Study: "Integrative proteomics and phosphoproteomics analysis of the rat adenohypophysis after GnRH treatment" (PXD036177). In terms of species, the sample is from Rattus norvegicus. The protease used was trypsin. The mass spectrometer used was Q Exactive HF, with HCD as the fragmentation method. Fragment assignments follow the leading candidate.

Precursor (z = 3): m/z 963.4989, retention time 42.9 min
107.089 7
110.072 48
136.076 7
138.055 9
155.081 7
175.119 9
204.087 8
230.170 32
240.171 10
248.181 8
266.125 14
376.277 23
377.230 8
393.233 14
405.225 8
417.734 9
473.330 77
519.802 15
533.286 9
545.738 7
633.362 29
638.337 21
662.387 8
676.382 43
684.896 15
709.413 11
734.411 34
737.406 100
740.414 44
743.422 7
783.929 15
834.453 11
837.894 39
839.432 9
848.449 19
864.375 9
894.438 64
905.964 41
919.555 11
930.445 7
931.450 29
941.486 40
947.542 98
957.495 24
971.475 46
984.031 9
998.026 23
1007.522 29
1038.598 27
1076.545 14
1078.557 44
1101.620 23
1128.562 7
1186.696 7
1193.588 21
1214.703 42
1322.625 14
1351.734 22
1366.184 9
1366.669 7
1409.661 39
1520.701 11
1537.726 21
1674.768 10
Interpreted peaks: {"y1": 376.277, "y2": 473.330, "y3": 633.362, "y4": 734.411, "y5": 894.438, "y6": 1007.522, "y7": 1078.557, "y8": 1193.588, "y9": 1322.625, "y10": 1409.661, "y11": 1537.726, "y12": 1674.768, "y12++": 837.894, "y15++": 971.475, "y17++": 1076.545, "b1": 393.233, "b4": 638.337, "b5": 737.406, "b6": 834.453, "b7": 947.542, "b9": 1101.620, "b10": 1214.703, "b11++": 676.382, "b12++": 740.414, "b13++": 783.929, "b14++": 848.449, "b15++": 905.964, "b16++": 941.486, "b17++": 998.026, "b19++": 1128.562, "y11-NH3": 1520.701, "a5": 709.413, "precursor-H2O+++": 957.495, "PG internal": 155.081, "HQ internal": 266.125, "PGIH internal": 405.225, "PGIHQ internal": 533.286, "imm(H)": 110.072, "imm(Y)": 136.076, "tag ion": 230.170}
Rank 1: (tmt)-YSGTVPLPGIHQSEDALC(cam)TC(cam)PK(tmt), confident, 99%
Molecular formula: C120[13C]8H204N30[15N]2O39S2; Monoisotopic mass: 2887.4614 Da; Error: +4.7 ppm; Cleavages seen: 18 of 21; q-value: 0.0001; Protein: Abelson helper integration site 1 (Ahi1, A0A8I5ZQ93); Residues whose order the peaks leave open: S2-T4, P8-G9